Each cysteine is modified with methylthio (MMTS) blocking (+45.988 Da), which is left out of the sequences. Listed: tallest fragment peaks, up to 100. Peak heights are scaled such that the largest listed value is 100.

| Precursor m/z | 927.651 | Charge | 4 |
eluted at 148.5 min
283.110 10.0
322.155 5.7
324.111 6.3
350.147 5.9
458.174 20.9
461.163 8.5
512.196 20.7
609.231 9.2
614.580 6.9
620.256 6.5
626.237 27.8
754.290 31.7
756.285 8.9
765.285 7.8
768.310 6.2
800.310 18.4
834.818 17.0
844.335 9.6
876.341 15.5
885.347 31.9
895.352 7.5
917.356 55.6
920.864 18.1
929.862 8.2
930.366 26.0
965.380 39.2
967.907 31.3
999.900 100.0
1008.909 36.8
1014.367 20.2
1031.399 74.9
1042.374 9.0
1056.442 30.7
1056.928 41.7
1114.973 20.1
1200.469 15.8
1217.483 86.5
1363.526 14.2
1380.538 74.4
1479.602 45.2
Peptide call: M(ox)YFLTAHHCGM(ox)GTASTAASIVVYWNYQNSTCR 90%
Mods: oxidation on M1 and oxidation on M11
Elemental formula: C159H235N43O48S6
Calculated mass: 3706.5594 Da
Matched intensity: 83%
Cleavages seen: 14 of 31
Organism: Achromobacter lyticus
Precursor neutral mass: 3706.575 Da
Order not shown by the fragments: M1-F3, L4-A14, S15-A17, I20-V21, S29-T30, C31-R32
Explained peaks: b19-H2O^2 (999.900); y9 (1217.483); y8 (1031.399); y10 (1380.538); y7 (917.356); y11 (1479.602); b18^2 (965.380); b19^2 (1008.909); b16-H2O^2 (885.347); y6 (754.290); b20-H2O^2 (1056.442); y5 (626.237); b3 (458.174); y4 (512.196); y8-NH3 (1014.367); b21^2 (1114.973); b14^2 (800.310); b17-H2O^2 (920.864); b15-H2O^2 (834.818); y9-NH3 (1200.469); y10-NH3 (1363.526); a2 (283.110); y9^2 (609.231); b17^2 (929.862); b17^3 (620.256); y2 (324.111); YW internal (350.147); YW-CO internal (322.155)

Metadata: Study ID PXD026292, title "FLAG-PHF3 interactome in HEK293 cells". The sample was prepared from Homo sapiens. Conditions of this sample: strain: HEK293T; material: cells (anti-FLAG immunoprecipitate); time: 48 h after transfection; extract: glycine eluate, trypsin digest. Enzyme: trypsin. Fragmentation was carried out by HCD, with Q Exactive as the instrument.